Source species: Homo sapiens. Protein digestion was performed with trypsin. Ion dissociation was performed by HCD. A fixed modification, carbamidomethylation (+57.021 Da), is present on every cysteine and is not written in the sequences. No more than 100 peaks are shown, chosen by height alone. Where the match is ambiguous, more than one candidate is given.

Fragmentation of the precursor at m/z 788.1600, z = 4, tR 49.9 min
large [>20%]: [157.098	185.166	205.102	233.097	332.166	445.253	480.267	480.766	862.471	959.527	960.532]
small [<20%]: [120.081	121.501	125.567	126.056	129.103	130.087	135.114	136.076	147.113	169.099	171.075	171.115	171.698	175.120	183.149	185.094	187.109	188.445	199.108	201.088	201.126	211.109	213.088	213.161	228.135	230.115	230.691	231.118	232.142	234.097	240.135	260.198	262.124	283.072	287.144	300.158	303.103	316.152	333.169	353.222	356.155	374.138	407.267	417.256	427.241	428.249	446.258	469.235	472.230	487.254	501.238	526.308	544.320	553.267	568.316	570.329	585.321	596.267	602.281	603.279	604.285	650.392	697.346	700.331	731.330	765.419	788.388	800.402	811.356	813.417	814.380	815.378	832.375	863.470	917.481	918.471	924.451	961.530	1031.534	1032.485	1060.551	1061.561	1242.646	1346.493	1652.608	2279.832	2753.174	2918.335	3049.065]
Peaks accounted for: 147.113 (y1 +K), 260.198 (y2 +I), 407.267 (y3 +F), 650.392 (y6 +GSV), 765.419 (y7 +D), 862.471 (y8 +P), 959.527 (y9 +P), 480.267 (y9^2), 233.097 (b2 +TM), 332.166 (b3 +V), 445.253 (b4 +I), 544.320 (b5 +V), 917.481 (b10), 129.103 (y1-H2O), 130.087 (y1-NH3), 427.241 (b4-H2O), 526.308 (b5-H2O), 1242.646 (b13-H2O), 205.102 (a2), 417.256 (a4), 169.099 (int. VS-H2O), 171.115 (int. TP-CO), 185.094 (int. PD-CO), 185.166 (int. VI-CO), 187.109 (int. VS), 199.108 (int. TP), 201.126 (int. TV), 213.088 (int. PD), 213.161 (int. VI), 230.115 (int. GAT), 231.118 (int. MV), 553.267 (int. PPDGSV), 603.279 (int. PDGSVF), 120.081 (imm(F)), 234.097 (b2 13C), 333.169 (b3 13C), 446.258 (b4 13C), 480.766 (y9^2 13C), 863.470 (y8 13C), 960.532 (y9 13C), 961.530 (y9 13C2)
Matches:
  TMVIVSASGAIETVTEKEDGATPPDGSVFIK (0.90)
Molecular formula: C137H225N33O49S
Theoretical neutral mass: 3148.5850 Da
Error: +8.2 ppm
Intensity explained: 69%
Protein: Tetratricopeptide repeat protein 33 (TTC33, Q6PID6)
Position in protein: 230-260
Observed mass: 3148.611 Da